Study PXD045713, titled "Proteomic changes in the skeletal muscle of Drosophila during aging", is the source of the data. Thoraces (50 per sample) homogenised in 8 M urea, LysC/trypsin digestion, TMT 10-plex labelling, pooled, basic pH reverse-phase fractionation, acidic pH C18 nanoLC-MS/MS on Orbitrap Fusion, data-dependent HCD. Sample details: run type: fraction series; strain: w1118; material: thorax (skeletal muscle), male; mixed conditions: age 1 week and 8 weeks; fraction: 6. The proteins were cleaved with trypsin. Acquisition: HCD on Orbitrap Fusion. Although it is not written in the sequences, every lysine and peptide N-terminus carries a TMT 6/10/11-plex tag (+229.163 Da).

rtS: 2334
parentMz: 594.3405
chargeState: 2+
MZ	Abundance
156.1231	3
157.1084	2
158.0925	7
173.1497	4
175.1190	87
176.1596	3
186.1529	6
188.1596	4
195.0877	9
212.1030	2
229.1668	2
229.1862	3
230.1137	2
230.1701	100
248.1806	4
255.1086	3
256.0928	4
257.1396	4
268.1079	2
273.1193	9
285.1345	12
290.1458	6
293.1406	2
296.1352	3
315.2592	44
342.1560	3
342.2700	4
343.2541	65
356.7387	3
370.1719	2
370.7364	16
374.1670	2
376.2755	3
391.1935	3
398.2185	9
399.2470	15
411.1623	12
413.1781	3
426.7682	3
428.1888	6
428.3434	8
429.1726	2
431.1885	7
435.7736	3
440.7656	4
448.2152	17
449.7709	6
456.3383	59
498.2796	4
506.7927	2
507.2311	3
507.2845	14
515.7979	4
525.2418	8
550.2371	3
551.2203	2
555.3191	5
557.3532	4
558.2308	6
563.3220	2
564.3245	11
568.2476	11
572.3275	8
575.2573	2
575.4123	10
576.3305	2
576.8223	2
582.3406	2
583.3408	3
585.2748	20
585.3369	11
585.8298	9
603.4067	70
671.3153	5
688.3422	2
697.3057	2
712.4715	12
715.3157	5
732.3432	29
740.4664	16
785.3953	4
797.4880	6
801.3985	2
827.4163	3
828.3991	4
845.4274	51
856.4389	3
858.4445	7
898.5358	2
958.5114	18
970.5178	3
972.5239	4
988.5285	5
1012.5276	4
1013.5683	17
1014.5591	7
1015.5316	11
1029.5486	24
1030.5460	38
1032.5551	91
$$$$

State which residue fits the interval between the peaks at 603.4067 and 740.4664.
Measured gap 137.0597 versus residue mass 137.0589: a match to histidine (H).

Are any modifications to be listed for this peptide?
No, nothing to report.

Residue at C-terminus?
Arginine, i.e. R.

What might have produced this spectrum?
IIFHGTDR, 99%

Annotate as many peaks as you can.
y1-H2O 157.11, y1-NH3 158.09, y1 175.12, int HG 195.09, intact tag 230.17, int FH-CO 257.14, y2-NH3 273.12, int FH 285.13, y2 290.15, y5^2 293.14, int HGT 296.14, a1 315.26, int FHG 342.16, b1 343.25, b4^2 370.74, y3-NH3 374.17, y3 391.19, int IFH 398.22, b5^2 399.25, int HGTD 411.16, a2 428.34, y4-NH3 431.19, b6-H2O^2 440.77, y4 448.22, b6^2 449.77, b2 456.34, b7-H2O^2 498.28, b7^2 507.28, y5-NH3 568.25, a3 575.41, y5 585.27, prec-H2O^2 585.34, prec-NH3^2 585.83, b3 603.41, a4 712.47, y6-NH3 715.32, y6 732.34, b4 740.47, b5 797.49, y7-H2O 827.42, y7-NH3 828.40, y7 845.43, b6 898.54, b7 1013.57

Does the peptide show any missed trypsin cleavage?
No missed sites.

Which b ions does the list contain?
b1, b2, b3, b4, b5, b6 and b7.

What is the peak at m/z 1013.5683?
The ion b7 gives the peak at m/z 1013.5683; it corresponds to the first 7 residues (IIFHGTD), charge 1+.